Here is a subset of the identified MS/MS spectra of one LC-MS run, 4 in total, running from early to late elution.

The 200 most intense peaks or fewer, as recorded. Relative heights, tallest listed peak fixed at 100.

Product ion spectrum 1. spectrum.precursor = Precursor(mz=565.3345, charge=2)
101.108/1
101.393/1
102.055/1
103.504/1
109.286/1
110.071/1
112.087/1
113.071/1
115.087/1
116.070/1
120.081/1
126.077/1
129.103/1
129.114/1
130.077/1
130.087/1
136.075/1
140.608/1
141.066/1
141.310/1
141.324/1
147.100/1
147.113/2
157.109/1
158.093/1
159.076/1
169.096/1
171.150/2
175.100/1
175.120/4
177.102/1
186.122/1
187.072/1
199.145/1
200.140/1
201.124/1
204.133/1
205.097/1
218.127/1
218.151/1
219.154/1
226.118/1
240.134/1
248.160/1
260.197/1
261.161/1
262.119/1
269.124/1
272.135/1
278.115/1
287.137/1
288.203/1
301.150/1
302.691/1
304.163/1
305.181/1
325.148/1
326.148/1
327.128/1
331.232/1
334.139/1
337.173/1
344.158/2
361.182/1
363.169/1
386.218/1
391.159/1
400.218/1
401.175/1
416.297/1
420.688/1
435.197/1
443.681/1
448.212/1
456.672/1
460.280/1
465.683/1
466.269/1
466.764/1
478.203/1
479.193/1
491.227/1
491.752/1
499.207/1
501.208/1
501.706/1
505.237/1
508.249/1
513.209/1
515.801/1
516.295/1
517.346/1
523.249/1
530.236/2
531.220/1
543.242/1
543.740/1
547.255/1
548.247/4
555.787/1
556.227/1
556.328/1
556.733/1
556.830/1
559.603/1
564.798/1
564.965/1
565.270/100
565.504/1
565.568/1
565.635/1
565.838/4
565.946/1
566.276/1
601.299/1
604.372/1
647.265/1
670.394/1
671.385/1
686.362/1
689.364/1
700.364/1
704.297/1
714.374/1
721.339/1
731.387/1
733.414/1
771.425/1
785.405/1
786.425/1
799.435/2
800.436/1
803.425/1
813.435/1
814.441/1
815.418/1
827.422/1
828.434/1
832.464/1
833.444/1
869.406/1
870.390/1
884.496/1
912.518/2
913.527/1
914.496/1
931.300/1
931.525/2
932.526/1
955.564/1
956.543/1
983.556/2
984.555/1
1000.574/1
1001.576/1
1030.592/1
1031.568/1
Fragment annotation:
101.108 → imm K
102.055 → imm E
112.087 → imm R-NH3
129.103 → y1-H2O
129.114 → imm R
130.087 → y1-NH3
147.113 → y1
171.150 → a2
199.145 → b2
200.140 → y2-H2O
201.124 → y2-NH3
218.151 → y2
219.154 → y2 iso1
331.232 → y3
400.218 → b7++
460.280 → y4
466.269 → y8++
515.801 → y9++
556.328 → prec-H2O++
556.830 → prec-H2O++ iso1
670.394 → b6
799.435 → b7
800.436 → b7 iso1
814.441 → y7-H2O
832.464 → y7
912.518 → b8
913.527 → b8 iso1
914.496 → y8-NH3
931.525 → y8
932.526 → y8 iso1
955.564 → a9
983.556 → b9
984.555 → b9 iso1
1030.592 → y9
Top candidate: VVVTRDEIAK (99%)
Chemical formula: C49H88N14O16
Error: +3.7 ppm
Protein match: Peptidyl-prolyl cis-trans isomerase domain protein (DVU_1901, Q72AT9)
Measured neutral mass: 1128.654 Da
Residues the ladder does not order: T4-D6

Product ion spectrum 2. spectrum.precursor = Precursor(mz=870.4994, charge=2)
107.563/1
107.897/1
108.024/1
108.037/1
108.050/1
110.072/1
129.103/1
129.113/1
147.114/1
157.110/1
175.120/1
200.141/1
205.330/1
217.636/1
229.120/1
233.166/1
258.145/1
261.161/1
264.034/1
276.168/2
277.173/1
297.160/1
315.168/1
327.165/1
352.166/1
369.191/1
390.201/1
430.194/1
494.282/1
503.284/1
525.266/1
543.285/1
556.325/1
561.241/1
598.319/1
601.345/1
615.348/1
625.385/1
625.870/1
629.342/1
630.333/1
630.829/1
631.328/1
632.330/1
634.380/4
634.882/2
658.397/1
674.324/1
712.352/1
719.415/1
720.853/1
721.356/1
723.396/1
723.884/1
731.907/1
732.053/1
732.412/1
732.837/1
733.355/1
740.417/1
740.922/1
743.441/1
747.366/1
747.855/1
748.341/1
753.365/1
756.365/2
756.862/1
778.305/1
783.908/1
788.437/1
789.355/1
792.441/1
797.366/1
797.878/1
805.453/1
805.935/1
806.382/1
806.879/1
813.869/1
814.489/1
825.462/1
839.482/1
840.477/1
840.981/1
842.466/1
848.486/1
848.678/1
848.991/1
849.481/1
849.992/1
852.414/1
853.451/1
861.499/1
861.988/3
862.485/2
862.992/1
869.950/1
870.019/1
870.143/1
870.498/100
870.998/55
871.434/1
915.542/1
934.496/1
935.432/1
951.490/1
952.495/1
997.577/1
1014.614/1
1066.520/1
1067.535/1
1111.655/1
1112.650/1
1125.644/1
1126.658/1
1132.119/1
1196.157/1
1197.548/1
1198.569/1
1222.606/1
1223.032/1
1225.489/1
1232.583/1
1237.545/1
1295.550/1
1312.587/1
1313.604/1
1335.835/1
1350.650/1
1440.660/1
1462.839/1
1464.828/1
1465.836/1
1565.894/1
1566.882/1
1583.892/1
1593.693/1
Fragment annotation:
129.113 → imm R
157.110 → y1-H2O
175.120 → y1
200.141 → internal AK
233.166 → a2
261.161 → b2
276.168 → y2
277.173 → y2 iso1
369.191 → internal PDR
556.325 → y10++
598.319 → y5-NH3
601.345 → a5
615.348 → y5
625.385 → y11-H2O++
625.870 → y11-NH3++
629.342 → b5
634.380 → y11++
634.882 → y11++ iso1
731.907 → y13-NH3++
732.412 → y13-NH3++ iso1
740.417 → y13++
740.922 → y13++ iso1
743.441 → y6
805.453 → y14-NH3++
814.489 → y7
825.462 → b7
861.499 → prec-H2O++
861.988 → prec-NH3++
862.485 → prec-NH3++ iso1
862.992 → prec-NH3++ iso2
870.498 → prec++
870.998 → prec++ iso1
915.542 → y8
997.577 → y9-NH3
1014.614 → y9
1111.655 → y10
1112.650 → y10 iso1
1125.644 → b10
1464.828 → b13
1465.836 → b13 iso1
1565.894 → b14
Top candidate: IFPDRPVTAKPLETR (99%)
Chemical formula: C79H130N22O22
Error: +6.5 ppm
Protein match: Large ribosomal subunit protein uL16 (rplP, Q72CH3)
Measured neutral mass: 1738.984 Da
Residues the ladder does not order: I1-F2, P3-D4, P11-E13

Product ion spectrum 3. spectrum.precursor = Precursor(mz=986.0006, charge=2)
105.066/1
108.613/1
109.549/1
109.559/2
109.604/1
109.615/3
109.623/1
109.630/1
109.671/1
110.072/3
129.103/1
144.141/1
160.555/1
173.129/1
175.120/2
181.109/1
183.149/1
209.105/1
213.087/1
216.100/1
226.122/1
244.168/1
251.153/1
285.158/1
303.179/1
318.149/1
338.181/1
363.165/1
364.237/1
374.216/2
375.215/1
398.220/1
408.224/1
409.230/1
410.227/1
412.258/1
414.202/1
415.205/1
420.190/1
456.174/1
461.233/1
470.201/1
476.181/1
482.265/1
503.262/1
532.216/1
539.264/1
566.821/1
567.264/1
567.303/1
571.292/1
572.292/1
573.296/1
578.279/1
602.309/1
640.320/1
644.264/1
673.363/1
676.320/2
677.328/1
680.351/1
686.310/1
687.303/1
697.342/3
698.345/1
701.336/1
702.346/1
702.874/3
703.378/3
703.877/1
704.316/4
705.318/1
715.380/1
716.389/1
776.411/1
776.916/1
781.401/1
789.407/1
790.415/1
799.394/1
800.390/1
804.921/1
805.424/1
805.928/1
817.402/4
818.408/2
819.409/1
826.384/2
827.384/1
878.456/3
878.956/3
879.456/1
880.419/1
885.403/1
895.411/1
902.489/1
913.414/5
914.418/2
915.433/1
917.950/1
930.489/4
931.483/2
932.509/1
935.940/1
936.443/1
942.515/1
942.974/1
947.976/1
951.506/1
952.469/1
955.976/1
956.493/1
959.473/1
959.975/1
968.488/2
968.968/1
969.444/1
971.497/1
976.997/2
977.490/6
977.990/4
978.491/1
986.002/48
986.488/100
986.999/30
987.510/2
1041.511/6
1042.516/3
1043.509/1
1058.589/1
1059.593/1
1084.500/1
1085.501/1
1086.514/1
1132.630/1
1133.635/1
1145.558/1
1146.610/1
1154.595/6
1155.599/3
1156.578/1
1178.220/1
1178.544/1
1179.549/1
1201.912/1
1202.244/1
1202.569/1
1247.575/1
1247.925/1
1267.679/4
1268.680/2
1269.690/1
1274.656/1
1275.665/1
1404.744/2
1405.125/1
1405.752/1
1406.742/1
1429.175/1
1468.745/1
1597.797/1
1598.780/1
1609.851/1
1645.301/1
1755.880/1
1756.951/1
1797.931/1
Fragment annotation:
110.072 → imm H
175.120 → y1
216.100 → b2
251.153 → internal HL
303.179 → y2
363.165 → b3
364.237 → internal HLI
374.216 → y3
398.220 → internal FHL
420.190 → b4
503.262 → y4
539.264 → a5
567.264 → b5
640.320 → y5
676.320 → a6
677.328 → a6 iso1
686.310 → b6-H2O
697.342 → y6
698.345 → y6 iso1
702.874 → y12++
703.378 → y12++ iso1
703.877 → y12++ iso2
704.316 → b6
705.318 → b6 iso1
776.411 → y13++
776.916 → y13++ iso1
789.407 → a7
790.415 → a7 iso1
799.394 → b14++
804.921 → y14++
805.424 → y14++ iso1
805.928 → y14++ iso2
817.402 → b7
818.408 → b7 iso1
819.409 → b7 iso2
826.384 → y7
827.384 → y7 iso1
878.456 → y15++
878.956 → y15++ iso1
879.456 → y15++ iso2
895.411 → y8-H2O
902.489 → a8
913.414 → y8
914.418 → y8 iso1
930.489 → b8
976.997 → prec-H2O++
977.490 → prec-NH3++
977.990 → prec-NH3++ iso1
978.491 → prec-NH3++ iso2
986.002 → prec++
1041.511 → y9
1042.516 → y9 iso1
1058.589 → b9
1059.593 → b9 iso1
1154.595 → y10
1155.599 → y10 iso1
1267.679 → y11
1268.680 → y11 iso1
1269.690 → y11 iso2
1274.656 → b11
1275.665 → b11 iso1
1404.744 → y12
1405.752 → y12 iso1
1468.745 → b13
1597.797 → b14
Top candidate: SQFGFHLIKSEGHEAQR (99%)
Chemical formula: C87H131N27O26
Error: +5.5 ppm
Protein match: Periplasmic chaperone PpiD (DVU_1065, Q72D64)
Measured neutral mass: 1969.987 Da
Residues the ladder does not order: S1-Q2

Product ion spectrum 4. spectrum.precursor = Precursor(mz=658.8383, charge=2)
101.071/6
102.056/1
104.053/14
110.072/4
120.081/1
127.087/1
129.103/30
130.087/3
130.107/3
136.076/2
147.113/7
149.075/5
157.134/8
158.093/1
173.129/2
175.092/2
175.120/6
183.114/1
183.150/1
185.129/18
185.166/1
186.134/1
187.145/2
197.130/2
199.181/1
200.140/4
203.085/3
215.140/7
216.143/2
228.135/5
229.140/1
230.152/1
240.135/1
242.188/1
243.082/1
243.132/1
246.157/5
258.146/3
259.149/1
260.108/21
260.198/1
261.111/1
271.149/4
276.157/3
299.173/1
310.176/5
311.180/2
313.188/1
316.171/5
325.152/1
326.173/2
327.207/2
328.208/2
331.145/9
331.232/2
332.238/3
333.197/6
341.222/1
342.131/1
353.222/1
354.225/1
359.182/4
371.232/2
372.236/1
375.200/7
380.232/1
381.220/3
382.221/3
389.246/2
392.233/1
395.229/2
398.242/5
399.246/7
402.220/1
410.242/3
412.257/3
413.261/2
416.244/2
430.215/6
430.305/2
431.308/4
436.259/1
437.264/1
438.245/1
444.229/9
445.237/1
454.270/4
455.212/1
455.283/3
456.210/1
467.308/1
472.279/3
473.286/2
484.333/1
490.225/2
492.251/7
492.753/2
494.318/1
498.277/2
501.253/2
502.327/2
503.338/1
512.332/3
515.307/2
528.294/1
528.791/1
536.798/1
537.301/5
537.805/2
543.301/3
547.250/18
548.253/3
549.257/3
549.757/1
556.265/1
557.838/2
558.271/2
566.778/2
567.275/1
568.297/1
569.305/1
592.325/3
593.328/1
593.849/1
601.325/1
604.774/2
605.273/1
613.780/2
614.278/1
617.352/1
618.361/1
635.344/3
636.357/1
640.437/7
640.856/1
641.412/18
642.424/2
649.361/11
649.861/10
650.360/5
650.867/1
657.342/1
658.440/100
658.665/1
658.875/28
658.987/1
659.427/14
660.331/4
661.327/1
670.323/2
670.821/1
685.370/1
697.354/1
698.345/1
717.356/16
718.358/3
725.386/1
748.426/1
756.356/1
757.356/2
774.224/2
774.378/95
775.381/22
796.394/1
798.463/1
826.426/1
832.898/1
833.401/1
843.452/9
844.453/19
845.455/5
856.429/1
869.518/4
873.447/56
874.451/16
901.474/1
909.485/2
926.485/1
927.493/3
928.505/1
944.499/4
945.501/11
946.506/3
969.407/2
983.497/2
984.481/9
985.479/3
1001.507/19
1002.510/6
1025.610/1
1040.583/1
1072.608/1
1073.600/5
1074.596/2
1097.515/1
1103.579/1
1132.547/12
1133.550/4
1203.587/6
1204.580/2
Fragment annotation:
101.071 → imm Q
102.056 → imm E
104.053 → imm M
157.134 → a2
158.093 → y1-NH3
175.092 → internal AM-CO
175.120 → y1
185.129 → b2
186.134 → b2 iso1
200.140 → internal QV-CO
203.085 → internal AM
228.135 → internal QV
229.140 → internal QV iso1
246.157 → y2
260.108 → internal MQ
261.111 → internal MQ iso1
316.171 → b3
327.207 → internal VGGI
331.145 → internal AMQ
359.182 → y7++
375.200 → y3
430.215 → internal AMQV
444.229 → b4
445.237 → b4 iso1
490.225 → y4
492.251 → y10-H2O++
492.753 → y10-H2O++ iso1
501.253 → y10++
515.307 → a5
543.301 → b5
547.250 → y5
548.253 → y5 iso1
566.778 → y11++
567.275 → y11++ iso1
717.356 → y7
718.358 → y7 iso1
757.356 → y8-NH3
774.378 → y8
775.381 → y8 iso1
856.429 → y9-NH3
873.447 → y9
874.451 → y9 iso1
983.497 → y10-H2O
984.481 → y10-NH3
985.479 → y10-NH3 iso1
1001.507 → y10
1002.510 → y10 iso1
1132.547 → y11
1133.550 → y11 iso1
1203.587 → y12
1204.580 → y12 iso1
Top candidate: IAMQVGGIGDEAR (99%)
Chemical formula: C54H93N17O19S
Error: +5.0 ppm
Protein match: Arginine N-succinyltransferase, beta subunit, putative (DVU_1592, Q72BP2)
Measured neutral mass: 1315.662 Da
Residues the ladder does not order: G7-I8
Apparently also in the isolation window: EIKTPEDLIEK, charge 2, m/z 657.87; its peaks: y1 147.113, y2 276.157, b3 371.232, b4 472.279, y4 502.327, y5 617.352, y7 843.452, b8 926.485, y8 944.499

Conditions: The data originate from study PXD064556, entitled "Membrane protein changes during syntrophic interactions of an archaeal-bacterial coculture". Species listed for the study: Nitratidesulfovibrio vulgaris str. Hildenborough and Methanococcus maripaludis S2. The peptides result from digestion with trypsin. The instrument in this experiment was Orbitrap Exploris 480; ions were fragmented by HCD.